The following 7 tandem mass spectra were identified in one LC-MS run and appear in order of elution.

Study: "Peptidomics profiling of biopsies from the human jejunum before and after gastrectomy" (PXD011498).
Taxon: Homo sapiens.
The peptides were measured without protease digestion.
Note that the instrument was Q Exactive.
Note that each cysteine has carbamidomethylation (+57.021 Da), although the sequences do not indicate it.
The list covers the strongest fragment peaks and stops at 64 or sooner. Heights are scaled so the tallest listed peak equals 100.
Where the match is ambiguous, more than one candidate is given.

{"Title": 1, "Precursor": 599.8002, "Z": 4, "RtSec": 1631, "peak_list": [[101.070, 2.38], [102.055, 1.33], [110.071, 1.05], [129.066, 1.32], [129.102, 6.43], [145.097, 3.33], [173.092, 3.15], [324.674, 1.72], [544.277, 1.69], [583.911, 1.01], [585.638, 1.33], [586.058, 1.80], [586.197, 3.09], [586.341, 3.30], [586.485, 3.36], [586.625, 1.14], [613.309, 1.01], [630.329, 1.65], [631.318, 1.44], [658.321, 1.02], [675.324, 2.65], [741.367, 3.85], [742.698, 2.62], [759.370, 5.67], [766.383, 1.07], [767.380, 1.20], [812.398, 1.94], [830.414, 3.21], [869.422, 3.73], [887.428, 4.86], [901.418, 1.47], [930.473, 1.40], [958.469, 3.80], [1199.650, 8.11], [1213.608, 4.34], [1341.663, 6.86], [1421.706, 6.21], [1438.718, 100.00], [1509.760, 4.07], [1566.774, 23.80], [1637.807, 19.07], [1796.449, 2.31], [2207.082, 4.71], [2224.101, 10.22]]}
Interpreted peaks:
* 675.324 = y(6)
* 901.418 = y(8)
* 1213.608 = y(11)
* 1341.663 = y(12)
* 1438.718 = y(13)
* 1509.760 = y(14)
* 1566.774 = y(15)
* 1637.807 = y(16)
* 2224.101 = y(22)
* 173.092 = b(2)
* 544.277 = b(6)
* 631.318 = b(7)
* 759.370 = b(8)
* 830.414 = b(9)
* 887.428 = b(10)
* 958.469 = b(11)
* 1421.706 = y(13)-NH3
* 2207.082 = y(22)-NH3
* 613.309 = b(7)-H2O
* 741.367 = b(8)-H2O
* 812.398 = b(9)-H2O
* 869.422 = b(10)-H2O
* 145.097 = a(2)
* 930.473 = a(11)
* 129.066 = internal-GA
* 101.070 = imm(Q)
* 102.055 = imm(E)
ID: TASRGASQAGAPQGRVPEARPNSM [0.90]
Elemental formula: C96H162N36O34S | Calculated monoisotopic mass: 2395.1775 Da | Precursor error: -2.4 ppm | Cleavages seen: 11 of 23 | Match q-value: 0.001

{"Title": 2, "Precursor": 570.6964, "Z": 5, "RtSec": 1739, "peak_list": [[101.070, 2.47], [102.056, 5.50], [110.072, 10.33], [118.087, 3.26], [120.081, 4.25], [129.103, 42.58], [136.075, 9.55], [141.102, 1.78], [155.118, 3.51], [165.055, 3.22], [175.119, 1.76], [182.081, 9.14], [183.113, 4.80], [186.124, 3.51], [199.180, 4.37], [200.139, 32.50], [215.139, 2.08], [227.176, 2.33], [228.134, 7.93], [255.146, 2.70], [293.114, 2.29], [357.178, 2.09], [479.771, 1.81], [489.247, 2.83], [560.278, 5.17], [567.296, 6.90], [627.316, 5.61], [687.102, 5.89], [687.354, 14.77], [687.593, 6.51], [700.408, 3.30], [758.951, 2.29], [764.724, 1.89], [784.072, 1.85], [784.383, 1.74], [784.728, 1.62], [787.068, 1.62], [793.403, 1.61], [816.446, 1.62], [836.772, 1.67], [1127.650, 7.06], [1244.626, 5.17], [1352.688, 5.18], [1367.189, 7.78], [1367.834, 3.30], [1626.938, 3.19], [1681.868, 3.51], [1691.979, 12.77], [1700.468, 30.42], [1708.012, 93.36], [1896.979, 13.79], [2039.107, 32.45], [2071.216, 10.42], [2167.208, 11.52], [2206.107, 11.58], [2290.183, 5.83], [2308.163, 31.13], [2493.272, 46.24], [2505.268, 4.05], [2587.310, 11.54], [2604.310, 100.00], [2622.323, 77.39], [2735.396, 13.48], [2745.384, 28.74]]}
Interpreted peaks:
* 118.087 = y(1)
* 255.146 = y(2)
* 489.247 = y(4)
* 560.278 = y(5)
* 784.383 = y(7)
* 1681.868 = y(14)
* 1896.979 = y(16)
* 687.354 = y(17)³⁺
* 2308.163 = y(19)
* 2493.272 = y(21)
* 2622.323 = y(22)
* 2735.396 = y(23)
* 228.134 = b(2)
* 357.178 = b(3)
* 2290.183 = b(19)
* 836.772 = b(21)³⁺
* 2604.310 = y(22)-H2O
* 200.139 = a(2)
* 567.296 = precursor-NH3⁵⁺
* 186.124 = internal-GK
* 102.056 = imm(E)
* 110.072 = imm(H)
* 120.081 = imm(F)
* 136.075 = imm(Y)
ID: NLEGKTFYSKKDRPLCKSHAFSHV [0.99]
Elemental formula: C127H197N37O36S | Calculated monoisotopic mass: 2848.4443 Da | Precursor error: +0.5 ppm | Cleavages seen: 13 of 23 | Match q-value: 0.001

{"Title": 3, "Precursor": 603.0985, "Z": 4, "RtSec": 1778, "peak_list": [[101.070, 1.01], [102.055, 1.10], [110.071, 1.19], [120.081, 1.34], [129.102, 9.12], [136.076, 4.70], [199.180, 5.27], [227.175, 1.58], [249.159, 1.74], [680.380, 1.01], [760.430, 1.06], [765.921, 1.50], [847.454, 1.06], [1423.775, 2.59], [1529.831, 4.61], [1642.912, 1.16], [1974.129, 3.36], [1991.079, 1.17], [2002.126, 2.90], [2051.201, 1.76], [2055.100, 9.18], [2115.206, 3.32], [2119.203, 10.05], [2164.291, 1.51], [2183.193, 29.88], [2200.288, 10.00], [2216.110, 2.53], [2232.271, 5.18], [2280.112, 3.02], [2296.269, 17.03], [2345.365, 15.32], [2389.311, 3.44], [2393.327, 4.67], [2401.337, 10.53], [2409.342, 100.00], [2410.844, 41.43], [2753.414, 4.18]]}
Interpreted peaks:
* 1423.775 = y(12)
* 2055.100 = y(17)
* 2183.193 = y(18)
* 2296.269 = y(19)
* 227.175 = b(2)
* 2115.206 = b(18)
* 2119.203 = y(18)-CH4SO
* 2232.271 = y(19)-CH4SO
* 2051.201 = b(18)-CH4SO
* 2164.291 = b(19)-CH4SO
* 199.180 = a(2)
* 102.055 = imm(E)
* 120.081 = imm(F)
* 136.076 = imm(Y)
ID: ILKNFEKLKKPRGETKGM[Oxidation]IY [0.90]
Elemental formula: C110H185N29O29S | Calculated monoisotopic mass: 2408.3614 Da | Precursor error: +1.5 ppm | Cleavages seen: 5 of 19 | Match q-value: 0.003

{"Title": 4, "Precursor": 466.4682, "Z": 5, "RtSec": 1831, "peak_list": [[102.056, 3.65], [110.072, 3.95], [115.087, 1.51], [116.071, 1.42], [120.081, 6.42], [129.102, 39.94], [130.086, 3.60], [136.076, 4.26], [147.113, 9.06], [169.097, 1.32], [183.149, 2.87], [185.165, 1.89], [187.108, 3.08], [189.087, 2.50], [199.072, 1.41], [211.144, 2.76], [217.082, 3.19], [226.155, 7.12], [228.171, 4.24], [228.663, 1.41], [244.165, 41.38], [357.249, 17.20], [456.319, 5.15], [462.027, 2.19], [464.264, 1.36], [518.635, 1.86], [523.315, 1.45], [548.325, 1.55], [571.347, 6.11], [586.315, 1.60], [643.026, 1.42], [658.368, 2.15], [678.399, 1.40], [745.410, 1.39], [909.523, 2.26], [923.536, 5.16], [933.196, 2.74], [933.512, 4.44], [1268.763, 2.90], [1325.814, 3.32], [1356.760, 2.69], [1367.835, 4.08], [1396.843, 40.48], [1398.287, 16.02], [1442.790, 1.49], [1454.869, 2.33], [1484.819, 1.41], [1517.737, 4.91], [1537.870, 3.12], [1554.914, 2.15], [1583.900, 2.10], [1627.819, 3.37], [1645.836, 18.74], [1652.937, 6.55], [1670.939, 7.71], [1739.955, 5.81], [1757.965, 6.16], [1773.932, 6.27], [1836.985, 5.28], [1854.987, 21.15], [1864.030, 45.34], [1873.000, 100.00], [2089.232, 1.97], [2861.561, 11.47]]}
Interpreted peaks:
* 147.113 = y(1)
* 244.165 = y(2)
* 357.249 = y(3)
* 456.319 = y(4)
* 228.663 = y(4)²⁺
* 571.347 = y(5)
* 745.410 = y(7)
* 228.171 = b(2)
* 1268.763 = b(11)
* 1367.835 = b(12)
* 1454.869 = b(13)
* 1583.900 = b(14)
* 1670.939 = b(15)
* 1757.965 = b(16)
* 1873.000 = b(17)
* 129.102 = y(1)-H2O
* 130.086 = y(1)-NH3
* 226.155 = y(2)-H2O
* 211.144 = b(2)-NH3
* 1652.937 = b(15)-H2O
* 1739.955 = b(16)-H2O
* 1854.987 = b(17)-H2O
* 169.097 = internal-VS-H2O
* 187.108 = internal-VS
* 189.087 = internal-SE-CO
* 199.072 = internal-SE-H2O
* 217.082 = internal-SE
* 102.056 = imm(E)
ID: VKKIETRDGKLVSESSDVLPK [0.99]
Elemental formula: C101H178N28O34 | Calculated monoisotopic mass: 2327.3060 Da | Precursor error: -0.6 ppm | Cleavages seen: 11 of 20 | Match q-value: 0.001

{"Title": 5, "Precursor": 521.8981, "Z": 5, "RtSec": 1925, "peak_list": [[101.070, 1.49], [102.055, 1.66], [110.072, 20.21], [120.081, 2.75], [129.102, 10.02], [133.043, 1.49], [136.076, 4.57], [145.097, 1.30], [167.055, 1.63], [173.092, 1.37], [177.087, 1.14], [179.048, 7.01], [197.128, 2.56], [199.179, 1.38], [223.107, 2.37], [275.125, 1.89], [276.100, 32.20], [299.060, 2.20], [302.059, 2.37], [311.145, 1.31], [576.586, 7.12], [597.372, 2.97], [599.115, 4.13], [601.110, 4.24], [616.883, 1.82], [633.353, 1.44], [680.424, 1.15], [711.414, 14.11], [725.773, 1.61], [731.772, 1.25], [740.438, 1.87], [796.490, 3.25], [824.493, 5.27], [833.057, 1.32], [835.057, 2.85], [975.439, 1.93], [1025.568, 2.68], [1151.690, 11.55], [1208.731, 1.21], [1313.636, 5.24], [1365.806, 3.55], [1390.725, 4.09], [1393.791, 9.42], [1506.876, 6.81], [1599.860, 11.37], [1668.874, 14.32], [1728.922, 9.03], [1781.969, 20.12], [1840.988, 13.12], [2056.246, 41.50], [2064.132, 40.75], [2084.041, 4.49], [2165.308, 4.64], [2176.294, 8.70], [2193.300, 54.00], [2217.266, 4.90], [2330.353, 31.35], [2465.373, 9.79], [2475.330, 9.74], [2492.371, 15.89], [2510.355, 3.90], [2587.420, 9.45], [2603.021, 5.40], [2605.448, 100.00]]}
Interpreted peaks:
* 179.048 = y(1)
* 276.100 = y(2)
* 1668.874 = y(14)
* 1781.969 = y(15)
* 2492.371 = y(21)
* 597.372 = b(5)
* 711.414 = b(6)
* 824.493 = b(7)
* 2056.246 = b(18)
* 2193.300 = b(19)
* 731.772 = b(19)³⁺
* 2330.353 = b(20)
* 2475.330 = y(21)-NH3
* 2176.294 = b(19)-NH3
* 199.179 = a(2)
* 2165.308 = a(19)
* 2605.448 = precursor
* 197.128 = internal-VP
* 275.125 = internal-HH
* 110.072 = imm(H)
* 133.043 = imm(C(cam))
ID: ILRVDNIIKAAPRKRVPDHHPC [0.90]
Elemental formula: C114H193N39O29S | Calculated monoisotopic mass: 2604.4547 Da | Precursor error: -0.2 ppm | Cleavages seen: 9 of 21 | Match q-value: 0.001

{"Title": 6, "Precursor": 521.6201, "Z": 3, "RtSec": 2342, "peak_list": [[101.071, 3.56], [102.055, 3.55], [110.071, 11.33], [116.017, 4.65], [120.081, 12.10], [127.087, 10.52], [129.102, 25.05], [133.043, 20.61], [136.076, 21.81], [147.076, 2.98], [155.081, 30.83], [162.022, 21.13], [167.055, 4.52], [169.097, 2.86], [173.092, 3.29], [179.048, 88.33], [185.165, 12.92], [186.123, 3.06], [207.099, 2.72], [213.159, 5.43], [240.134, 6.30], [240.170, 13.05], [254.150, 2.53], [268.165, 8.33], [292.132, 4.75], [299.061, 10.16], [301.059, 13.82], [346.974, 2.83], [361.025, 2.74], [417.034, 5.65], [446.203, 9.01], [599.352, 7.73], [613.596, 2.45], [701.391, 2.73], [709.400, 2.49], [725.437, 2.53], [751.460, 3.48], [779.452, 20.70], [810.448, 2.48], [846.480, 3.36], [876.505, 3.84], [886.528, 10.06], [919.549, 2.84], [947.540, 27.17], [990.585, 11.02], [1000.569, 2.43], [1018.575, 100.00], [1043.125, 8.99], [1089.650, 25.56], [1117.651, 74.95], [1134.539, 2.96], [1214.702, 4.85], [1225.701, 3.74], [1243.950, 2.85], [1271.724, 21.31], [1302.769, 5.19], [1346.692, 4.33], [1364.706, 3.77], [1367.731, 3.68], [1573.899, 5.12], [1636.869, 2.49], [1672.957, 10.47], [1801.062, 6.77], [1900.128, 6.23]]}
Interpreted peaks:
* 179.048 = y(1)
* 292.132 = y(2)
* 446.203 = y(4)
* 173.092 = b(2)
* 779.452 = b(7)
* 876.505 = b(8)
* 947.540 = b(9)
* 1018.575 = b(10)
* 1117.651 = b(11)
* 1214.702 = b(12)
* 1271.724 = b(13)
* 155.081 = b(2)-H2O
* 268.165 = b(3)-H2O
* 1000.569 = b(10)-H2O
* 751.460 = a(7)
* 919.549 = a(9)
* 990.585 = a(10)
* 1089.650 = a(11)
* 169.097 = internal-PA
* 240.134 = internal-PAA
* 254.150 = internal-VPG
* 110.071 = imm(H)
* 133.043 = imm(C(cam))
ID: TALHRTVPAAVPGIC [0.99]
Elemental formula: C68H115N21O19S | Calculated monoisotopic mass: 1561.8399 Da | Precursor error: -0.9 ppm | Cleavages seen: 9 of 14 | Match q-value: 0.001

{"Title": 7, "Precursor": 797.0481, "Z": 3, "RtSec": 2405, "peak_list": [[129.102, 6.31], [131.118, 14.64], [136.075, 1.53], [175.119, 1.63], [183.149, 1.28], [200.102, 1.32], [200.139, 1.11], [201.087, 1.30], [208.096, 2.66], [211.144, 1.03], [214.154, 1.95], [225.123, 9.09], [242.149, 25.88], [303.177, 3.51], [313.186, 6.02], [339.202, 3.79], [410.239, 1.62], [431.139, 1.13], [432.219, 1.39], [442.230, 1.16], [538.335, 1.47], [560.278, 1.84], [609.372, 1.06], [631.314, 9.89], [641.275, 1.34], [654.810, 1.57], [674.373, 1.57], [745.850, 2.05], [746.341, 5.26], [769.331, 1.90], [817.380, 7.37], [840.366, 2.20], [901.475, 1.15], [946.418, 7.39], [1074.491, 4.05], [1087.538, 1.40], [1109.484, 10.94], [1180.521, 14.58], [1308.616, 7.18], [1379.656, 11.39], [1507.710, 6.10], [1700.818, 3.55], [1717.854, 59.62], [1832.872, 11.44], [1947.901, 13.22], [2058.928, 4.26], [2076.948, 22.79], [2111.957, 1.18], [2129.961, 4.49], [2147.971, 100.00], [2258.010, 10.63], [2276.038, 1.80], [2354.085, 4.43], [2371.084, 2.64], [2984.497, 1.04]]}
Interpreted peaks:
* 175.119 = y(1)
* 303.177 = y(2)
* 432.219 = y(3)
* 560.278 = y(4)
* 631.314 = y(5)
* 746.341 = y(6)
* 817.380 = y(7)
* 946.418 = y(8)
* 1109.484 = y(9)
* 1180.521 = y(10)
* 1308.616 = y(11)
* 654.810 = y(11)²⁺
* 1379.656 = y(12)
* 1507.710 = y(13)
* 1717.854 = y(15)
* 1832.872 = y(16)
* 1947.901 = y(17)
* 2076.948 = y(18)
* 2147.971 = y(19)
* 1074.491 = y(19)²⁺
* 2276.038 = y(20)
* 242.149 = b(2)
* 313.186 = b(3)
* 442.230 = b(4)
* 769.331 = b(7)
* 745.850 = y(13)-NH3²⁺
* 1700.818 = y(15)-NH3
* 2058.928 = y(18)-H2O
* 2129.961 = y(19)-H2O
* 2258.010 = y(20)-H2O
* 225.123 = b(2)-NH3
* 214.154 = a(2)
* 183.149 = internal-PL-CO
* 200.102 = internal-QA
* 200.139 = internal-AK
* 201.087 = internal-AE
* 211.144 = internal-PL
* 339.202 = internal-PLQ
* 410.239 = internal-PLQA
* 431.139 = internal-AEDD
* 538.335 = internal-PLQAK
* 609.372 = internal-PLQAKA
* 136.075 = imm(Y)
ID: LQAEDDPLQAKAYEADAQEQR [0.99]
Elemental formula: C100H157N29O39 | Calculated monoisotopic mass: 2388.1193 Da | Precursor error: +1.3 ppm | Cleavages seen: 20 of 20 | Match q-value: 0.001